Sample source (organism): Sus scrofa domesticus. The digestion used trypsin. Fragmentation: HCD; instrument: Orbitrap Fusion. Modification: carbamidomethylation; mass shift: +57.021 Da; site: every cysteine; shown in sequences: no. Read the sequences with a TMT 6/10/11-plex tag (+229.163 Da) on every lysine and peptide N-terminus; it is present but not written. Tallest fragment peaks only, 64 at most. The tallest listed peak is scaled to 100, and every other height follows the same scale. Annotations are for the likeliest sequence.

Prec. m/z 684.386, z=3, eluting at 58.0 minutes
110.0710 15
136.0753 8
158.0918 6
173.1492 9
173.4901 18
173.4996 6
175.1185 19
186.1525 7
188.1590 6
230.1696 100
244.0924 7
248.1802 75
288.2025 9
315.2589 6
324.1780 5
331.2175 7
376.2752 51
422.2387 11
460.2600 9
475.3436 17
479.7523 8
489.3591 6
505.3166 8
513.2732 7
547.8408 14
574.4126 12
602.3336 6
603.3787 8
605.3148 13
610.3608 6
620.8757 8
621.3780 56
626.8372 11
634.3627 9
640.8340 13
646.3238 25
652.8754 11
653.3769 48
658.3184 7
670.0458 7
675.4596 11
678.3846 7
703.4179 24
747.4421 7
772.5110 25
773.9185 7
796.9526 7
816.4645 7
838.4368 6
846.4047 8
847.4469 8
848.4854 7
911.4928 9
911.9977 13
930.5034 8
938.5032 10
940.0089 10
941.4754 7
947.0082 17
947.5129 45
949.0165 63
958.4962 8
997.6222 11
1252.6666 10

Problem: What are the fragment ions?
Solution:
ion	m/z
y(1)	376.2752
y(2)	505.3166
y(3)	634.3627
y(4)	747.4421
y(5)	848.4854
y(6)^2	603.3787
y(8)^2	703.4179
b(1)	331.2175
b(2)	460.2600
b(4)	646.3238
b(6)	846.4047
b(7)^2	602.3336
b(10)^2	773.9185
b(11)^2	838.4368
p-H2O^3	678.3846
whole tag	230.1696

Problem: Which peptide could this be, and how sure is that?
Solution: TEADAEKTLEEK
Est. probability: 99%
Probably mixed in: CREPVSPPGAPTVVK [z=3] - y(2) 475.3436, y(3) 574.4126, y(4) 675.4596, y(5) 772.5110, b(6) 958.4962, y(8) 997.6222